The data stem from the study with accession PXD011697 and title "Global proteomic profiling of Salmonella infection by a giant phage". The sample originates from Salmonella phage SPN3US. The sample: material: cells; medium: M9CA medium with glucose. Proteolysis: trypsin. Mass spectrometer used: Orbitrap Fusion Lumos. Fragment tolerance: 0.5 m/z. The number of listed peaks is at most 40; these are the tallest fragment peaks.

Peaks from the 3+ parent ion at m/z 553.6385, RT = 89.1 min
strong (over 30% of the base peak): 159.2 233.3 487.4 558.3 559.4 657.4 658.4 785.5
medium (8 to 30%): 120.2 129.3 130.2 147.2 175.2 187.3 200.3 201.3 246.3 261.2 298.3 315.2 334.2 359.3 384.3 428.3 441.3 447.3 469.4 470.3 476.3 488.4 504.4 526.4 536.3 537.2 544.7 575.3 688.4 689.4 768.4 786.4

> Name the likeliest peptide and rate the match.
IFADLGAWQVAQLAR
ID confidence: secure

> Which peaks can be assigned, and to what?
120.2 imm(F); 159.2 imm(W); 175.2 y1; 233.3 a2; 246.3 y2; 261.2 b2; 359.3 y3; 447.3 b4; 469.4 y4-H2O; 487.4 y4; 488.4 y4 iso1; 558.3 y5; 559.4 y5 iso1; 657.4 y6; 658.4 y6 iso1; 688.4 b7; 689.4 b7 iso1; 785.5 y7; 786.4 y7 iso1